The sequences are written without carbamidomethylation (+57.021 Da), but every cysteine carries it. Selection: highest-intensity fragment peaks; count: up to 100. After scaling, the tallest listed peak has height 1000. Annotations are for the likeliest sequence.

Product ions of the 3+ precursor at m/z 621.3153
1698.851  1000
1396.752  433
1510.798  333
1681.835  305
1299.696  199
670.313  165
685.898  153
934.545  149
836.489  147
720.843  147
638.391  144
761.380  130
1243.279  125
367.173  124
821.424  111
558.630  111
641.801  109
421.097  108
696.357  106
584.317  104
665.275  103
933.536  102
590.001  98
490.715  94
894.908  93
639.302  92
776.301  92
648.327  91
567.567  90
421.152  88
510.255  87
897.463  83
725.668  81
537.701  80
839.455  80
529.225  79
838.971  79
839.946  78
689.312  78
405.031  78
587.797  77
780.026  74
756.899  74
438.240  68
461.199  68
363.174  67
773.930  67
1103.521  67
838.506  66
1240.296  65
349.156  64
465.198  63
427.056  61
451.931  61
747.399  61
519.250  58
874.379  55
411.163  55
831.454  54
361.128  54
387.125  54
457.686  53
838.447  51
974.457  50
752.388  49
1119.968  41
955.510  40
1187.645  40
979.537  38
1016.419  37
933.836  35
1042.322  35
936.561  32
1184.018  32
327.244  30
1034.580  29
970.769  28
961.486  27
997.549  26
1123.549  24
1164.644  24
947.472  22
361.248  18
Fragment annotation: 361.248 -> y3, 836.489 -> y7, 933.536 -> y8, 1034.580 -> y9, 1299.696 -> y11, 1396.752 -> y12, 1510.798 -> y13, 821.424 -> y14 2+, 1698.851 -> y15, 465.198 -> b8 2+, 747.399 -> y13-NH3 2+, 1681.835 -> y15-NH3, 363.174 -> int. PHQ, 367.173 -> int. HQT
Sequence: YGMNPHQTPAQLYTLK
Confidence: 99%
Next best: none found
Modifications: none
Molecular formula: C84H128N22O24S
Monoisotopic mass: 1860.9193 Da
Explained intensity: 37%
Backbone bonds with an ion: 9 of 15
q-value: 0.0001
Taxon: Mus musculus
Neutral mass: 1860.924 Da
Order taken from the database: H6-Q7, A10-Y13, T14-K16

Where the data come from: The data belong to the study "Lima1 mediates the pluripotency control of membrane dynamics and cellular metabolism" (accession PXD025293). In terms of species, the sample is from Mus musculus. Experimental condition: treatment: proximity-dependent biotinylation of Lima1 interactors; extract: anti-biotin antibody enrichment of biotinylated peptides. Proteins were subjected to digestion with trypsin. Spectrometer: timsTOF Pro. Peaks come from MaxQuant's processed lists, in which most multiply charged fragments are given as 1+.